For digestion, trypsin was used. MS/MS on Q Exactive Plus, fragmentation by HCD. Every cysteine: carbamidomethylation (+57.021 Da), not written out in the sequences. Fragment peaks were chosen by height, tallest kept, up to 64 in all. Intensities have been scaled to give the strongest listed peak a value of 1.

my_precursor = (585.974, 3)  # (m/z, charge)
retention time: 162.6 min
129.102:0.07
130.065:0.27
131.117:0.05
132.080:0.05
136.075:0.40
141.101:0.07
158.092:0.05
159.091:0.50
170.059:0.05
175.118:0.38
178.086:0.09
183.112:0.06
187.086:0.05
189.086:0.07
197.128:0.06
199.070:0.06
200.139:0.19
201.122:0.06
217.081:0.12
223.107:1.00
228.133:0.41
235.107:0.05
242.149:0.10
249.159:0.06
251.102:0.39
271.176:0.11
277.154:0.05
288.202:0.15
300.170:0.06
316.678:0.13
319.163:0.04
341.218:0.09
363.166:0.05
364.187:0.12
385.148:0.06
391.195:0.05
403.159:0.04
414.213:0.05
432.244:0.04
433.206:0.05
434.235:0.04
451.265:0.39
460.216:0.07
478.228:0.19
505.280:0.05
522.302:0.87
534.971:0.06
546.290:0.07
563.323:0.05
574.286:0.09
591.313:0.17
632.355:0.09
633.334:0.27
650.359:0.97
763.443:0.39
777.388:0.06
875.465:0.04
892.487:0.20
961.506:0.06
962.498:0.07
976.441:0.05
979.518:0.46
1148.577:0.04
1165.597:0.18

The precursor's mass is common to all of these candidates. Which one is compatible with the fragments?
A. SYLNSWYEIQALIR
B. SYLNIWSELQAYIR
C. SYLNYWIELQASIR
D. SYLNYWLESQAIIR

Choice B (SYLNIWSELQAYIR).

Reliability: 0.99
Interpreted peaks: y1 +R = 175.118, y2 +I = 288.202, y3 +Y = 451.265, y4 +A = 522.302, y5 +Q = 650.359, y6 +L = 763.443, y7 +E = 892.487, y8 +S = 979.518, y9 +W = 1165.597, b2 +SY = 251.102, b3 +L = 364.187, b4 +N = 478.228, b5 +I = 591.313, b6 +W = 777.388, y1-NH3 = 158.092, y2-NH3 = 271.176, y3-NH3 = 434.235, y4-NH3 = 505.280, y5-NH3 = 633.334, y7-NH3 = 875.465, y8-H2O = 961.506, y8-NH3 = 962.498, y9-NH3 = 1148.577, b4-H2O = 460.216, b5-NH3 = 574.286, b8-NH3 = 976.441, a2 = 223.107, internal-SE-CO = 189.086, internal-SE-H2O = 199.070, internal-LN-CO = 200.139, internal-SE = 217.081, internal-LN = 228.133, internal-AY = 235.107, internal-LQ = 242.149, internal-YL-CO = 249.159, internal-YL = 277.154, internal-IW = 300.170, internal-LNI = 341.218, internal-QAY = 363.166, internal-WSE-H2O = 385.148, internal-YLN = 391.195, internal-WSE = 403.159, internal-NIW = 414.213, imm Y = 136.075, imm W = 159.091